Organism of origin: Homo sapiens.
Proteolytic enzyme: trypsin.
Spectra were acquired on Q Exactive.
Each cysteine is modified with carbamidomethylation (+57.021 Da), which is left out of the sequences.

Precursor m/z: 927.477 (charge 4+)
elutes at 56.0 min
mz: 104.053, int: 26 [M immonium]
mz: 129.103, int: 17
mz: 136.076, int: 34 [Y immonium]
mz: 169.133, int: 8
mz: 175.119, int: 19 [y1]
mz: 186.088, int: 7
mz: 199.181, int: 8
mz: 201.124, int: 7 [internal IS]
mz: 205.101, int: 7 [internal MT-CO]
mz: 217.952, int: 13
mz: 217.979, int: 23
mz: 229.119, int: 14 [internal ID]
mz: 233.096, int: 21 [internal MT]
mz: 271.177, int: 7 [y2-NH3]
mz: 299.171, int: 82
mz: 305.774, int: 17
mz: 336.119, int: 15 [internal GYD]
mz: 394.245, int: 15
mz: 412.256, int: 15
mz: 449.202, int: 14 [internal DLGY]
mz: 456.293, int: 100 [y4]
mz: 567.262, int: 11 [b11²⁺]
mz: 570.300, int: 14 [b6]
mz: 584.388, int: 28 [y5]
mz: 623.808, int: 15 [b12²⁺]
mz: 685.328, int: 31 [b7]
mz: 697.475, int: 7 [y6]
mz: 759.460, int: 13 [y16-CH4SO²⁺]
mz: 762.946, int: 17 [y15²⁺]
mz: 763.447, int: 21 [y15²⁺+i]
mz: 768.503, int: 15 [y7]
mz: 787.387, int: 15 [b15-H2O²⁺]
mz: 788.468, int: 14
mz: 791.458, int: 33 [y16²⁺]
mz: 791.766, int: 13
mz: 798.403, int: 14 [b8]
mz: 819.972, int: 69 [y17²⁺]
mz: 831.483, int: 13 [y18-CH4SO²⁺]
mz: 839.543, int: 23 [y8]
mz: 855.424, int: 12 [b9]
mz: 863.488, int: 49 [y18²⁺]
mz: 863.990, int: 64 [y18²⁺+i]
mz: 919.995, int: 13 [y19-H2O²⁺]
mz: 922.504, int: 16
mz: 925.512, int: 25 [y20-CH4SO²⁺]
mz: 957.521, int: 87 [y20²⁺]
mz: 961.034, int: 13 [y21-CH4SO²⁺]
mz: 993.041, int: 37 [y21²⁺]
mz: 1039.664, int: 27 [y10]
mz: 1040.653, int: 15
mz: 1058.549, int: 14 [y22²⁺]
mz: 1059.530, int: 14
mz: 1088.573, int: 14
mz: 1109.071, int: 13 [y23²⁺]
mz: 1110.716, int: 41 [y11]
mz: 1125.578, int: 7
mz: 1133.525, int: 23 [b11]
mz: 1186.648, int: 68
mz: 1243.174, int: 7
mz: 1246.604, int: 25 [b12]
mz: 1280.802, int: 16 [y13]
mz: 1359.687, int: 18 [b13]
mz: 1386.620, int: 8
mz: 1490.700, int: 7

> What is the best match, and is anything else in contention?
GRDGAIDLGYDLLMTMAGMSGGPM(+15.99)GLAISAALKPALR
Estimated confidence: 99%

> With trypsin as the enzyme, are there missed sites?
1 missed, following R2.